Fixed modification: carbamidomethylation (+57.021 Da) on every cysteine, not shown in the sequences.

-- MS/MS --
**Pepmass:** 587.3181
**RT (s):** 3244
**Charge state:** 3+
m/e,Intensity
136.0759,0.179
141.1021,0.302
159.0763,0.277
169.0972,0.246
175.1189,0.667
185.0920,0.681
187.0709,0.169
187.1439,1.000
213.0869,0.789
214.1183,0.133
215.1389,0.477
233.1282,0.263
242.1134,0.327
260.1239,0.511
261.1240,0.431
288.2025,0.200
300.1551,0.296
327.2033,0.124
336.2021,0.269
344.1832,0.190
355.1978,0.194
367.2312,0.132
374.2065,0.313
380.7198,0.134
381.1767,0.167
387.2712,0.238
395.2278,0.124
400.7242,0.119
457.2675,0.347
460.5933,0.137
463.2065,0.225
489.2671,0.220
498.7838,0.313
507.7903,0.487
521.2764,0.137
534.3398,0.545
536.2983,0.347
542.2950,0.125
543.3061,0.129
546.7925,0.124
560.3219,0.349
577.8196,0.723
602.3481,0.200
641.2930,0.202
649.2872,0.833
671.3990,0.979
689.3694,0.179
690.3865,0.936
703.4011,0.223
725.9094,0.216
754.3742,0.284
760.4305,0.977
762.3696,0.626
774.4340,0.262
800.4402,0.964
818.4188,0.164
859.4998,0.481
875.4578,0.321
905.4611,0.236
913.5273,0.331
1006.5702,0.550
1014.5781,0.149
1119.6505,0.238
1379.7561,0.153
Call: PDPAPYLFVSLEQKR
Assignment confidence: 99%
Runners-up: none close
Modifications: none
Calculated monoisotopic mass: 1758.9305 Da
Explained intensity: 34%
Bonds covered: 8 of 14
Protein: Myosin heavy chain, muscle (PSYICH_LOCUS1747, A0A9P0CBR1)
Position in protein: 12-26
Taxon: Psylliodes chrysocephalus
Precursor neutral mass: 1758.932 Da
Peptide ends: one end was not made by the enzyme
Order not shown by the fragments: P1-D2, P5-Y6, S10-K14
Explained peaks: {"175.1189": "y1 +R", "760.4305": "y6", "380.7198": "y6^2+", "859.4998": "y7 +V", "1006.5702": "y8 +F", "1119.6505": "y9 +L", "1379.7561": "y11 +PY", "690.3865": "y11^2+", "725.9094": "y12^2+ +A", "774.4340": "y13^2+ +P", "213.0869": "b2 +PD", "381.1767": "b4 +PA", "641.2930": "b6 +PY", "754.3742": "b7 +L", "185.0920": "a2", "374.2065": "internal PYL", "521.2764": "internal PYLF", "542.2950": "internal PAPYL", "689.3694": "internal PAPYLF", "136.0759": "Y immonium"}

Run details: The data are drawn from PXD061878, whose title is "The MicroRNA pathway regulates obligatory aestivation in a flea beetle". The sample was sourced from Psylliodes chrysocephalus. Recorded for this sample: material: whole body, adult females (pool of 4). Protein digestion was performed with trypsin. The instrument in this experiment was Q Exactive; ions were fragmented by HCD.